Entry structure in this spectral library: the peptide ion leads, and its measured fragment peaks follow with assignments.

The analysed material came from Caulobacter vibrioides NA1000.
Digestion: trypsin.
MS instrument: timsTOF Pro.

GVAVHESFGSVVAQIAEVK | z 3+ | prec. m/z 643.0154
moz 226.119; rel_int 14 | moz 294.182; rel_int 13 | moz 297.137; rel_int 11 | moz 310.172; rel_int 10 | moz 313.183; rel_int 19
moz 314.179; rel_int 10 | moz 357.214; rel_int 19; annotation y3-H2O | moz 366.171; rel_int 10 | moz 373.223; rel_int 10 | moz 375.220; rel_int 10; annotation y3
moz 376.172; rel_int 11 | moz 401.207; rel_int 12 | moz 419.170; rel_int 11 | moz 420.182; rel_int 11 | moz 425.196; rel_int 11
moz 446.256; rel_int 36; annotation y4 | moz 457.749; rel_int 13 | moz 499.256; rel_int 11 | moz 502.285; rel_int 12 | moz 504.684; rel_int 10
moz 513.268; rel_int 20 | moz 515.299; rel_int 14 | moz 521.764; rel_int 12 | moz 522.274; rel_int 16 | moz 523.237; rel_int 12
moz 528.270; rel_int 12 | moz 558.228; rel_int 13 | moz 559.347; rel_int 19; annotation y5 | moz 585.303; rel_int 11; annotation b12 2+ | moz 593.295; rel_int 28; annotation b6
moz 600.281; rel_int 11 | moz 611.214; rel_int 13 | moz 612.345; rel_int 17 | moz 614.346; rel_int 12 | moz 624.273; rel_int 13
moz 644.732; rel_int 14 | moz 662.326; rel_int 14; annotation b7-H2O | moz 671.399; rel_int 15 | moz 677.874; rel_int 11 | moz 680.340; rel_int 14; annotation b7
moz 683.336; rel_int 14 | moz 687.403; rel_int 37; annotation y6 | moz 692.832; rel_int 10 | moz 712.409; rel_int 11 | moz 717.371; rel_int 10
moz 758.446; rel_int 100; annotation y7 | moz 760.429; rel_int 23 | moz 773.419; rel_int 14 | moz 797.447; rel_int 10 | moz 857.496; rel_int 20
moz 857.514; rel_int 32; annotation y8 | moz 859.526; rel_int 15 | moz 868.422; rel_int 11 | moz 887.468; rel_int 11 | moz 930.508; rel_int 15
moz 944.534; rel_int 13 | moz 953.429; rel_int 24 | moz 953.460; rel_int 18; annotation b10-H2O | moz 971.458; rel_int 58; annotation b10 | moz 1040.557; rel_int 12
moz 1042.545; rel_int 10 | moz 1052.522; rel_int 27; annotation b11-H2O | moz 1070.522; rel_int 53; annotation b11 | moz 1072.542; rel_int 11
P(correct): 0.99